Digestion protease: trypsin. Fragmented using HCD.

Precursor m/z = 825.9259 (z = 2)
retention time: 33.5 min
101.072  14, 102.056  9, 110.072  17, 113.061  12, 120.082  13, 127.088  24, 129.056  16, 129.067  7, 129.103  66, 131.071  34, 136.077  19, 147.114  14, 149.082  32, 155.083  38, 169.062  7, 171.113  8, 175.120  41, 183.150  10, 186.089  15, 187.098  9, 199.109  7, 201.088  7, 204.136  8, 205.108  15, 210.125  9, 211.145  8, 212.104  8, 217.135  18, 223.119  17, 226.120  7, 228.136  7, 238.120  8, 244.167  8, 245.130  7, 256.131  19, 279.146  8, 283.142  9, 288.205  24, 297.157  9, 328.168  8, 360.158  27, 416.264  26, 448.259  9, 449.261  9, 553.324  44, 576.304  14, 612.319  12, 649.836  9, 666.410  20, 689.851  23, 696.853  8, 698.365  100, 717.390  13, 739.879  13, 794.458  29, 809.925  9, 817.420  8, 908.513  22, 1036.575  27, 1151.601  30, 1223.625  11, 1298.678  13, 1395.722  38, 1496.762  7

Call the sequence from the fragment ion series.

With m/z 825.9259 and charge 2+, the precursor has a neutral mass of 1649.837 Da.

With water plus a proton (19.018) as the starting point, the y ladder from the C-terminus reads:
y1 175.120: +156.102 = R
y2 288.205: +113.085 = L/I
y3 416.264: +128.059 = Q
y4 553.324: +137.060 = H
y5 666.410: +113.086 = L/I
y7 908.513: +242.103 = a mass that would fit N + Q
y8 1036.575: +128.062 = Q
y9 1151.601: +115.026 = a mass that would fit D
y10 1298.678: +147.077 = F
y11 1395.722: +97.044 = P
y12 1496.762: +101.040 = T
MH+ exceeds the last y ion by 154.08, corresponding to a mass that would fit G + P

b series (read from the N-terminus; start 1.007, a proton):
b2 155.083: +154.076 = a mass that would fit G + P
b3 256.131: +101.048 = T

Combined: <154.076>TPF<115.026>Q<242.103>LHQLR. These steps give only the mass of each gap. L = Leu or Ile.

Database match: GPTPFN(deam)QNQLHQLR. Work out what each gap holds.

Gap 154.076 -> GP (154.074)
Gap 115.026 -> N(deam) (115.027)
Gap 242.103 -> NQ (242.102)
The peptide's calculated mass is 1649.827 Da.

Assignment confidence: almost certain, 98%
Fragment ions: {"101.072": "immonium Q", "110.072": "immonium H", "120.082": "immonium F", "127.088": "a2", "155.083": "b2", "171.113": "int(PT-CO)", "175.120": "y1", "199.109": "int(PT)", "217.135": "int(PF-CO)", "228.136": "a3", "238.120": "b3-H2O", "245.130": "int(PF)", "256.131": "b3", "288.205": "y2", "360.158": "int(PFN(deam))", "416.264": "y3", "553.324": "y4", "576.304": "y9++", "649.836": "y10++", "666.410": "y5", "689.851": "y11-NH3++", "698.365": "y11++", "739.879": "y12-H2O++", "817.420": "precursor-NH3++", "908.513": "y7", "1036.575": "y8", "1151.601": "y9", "1298.678": "y10", "1395.722": "y11", "1496.762": "y12"}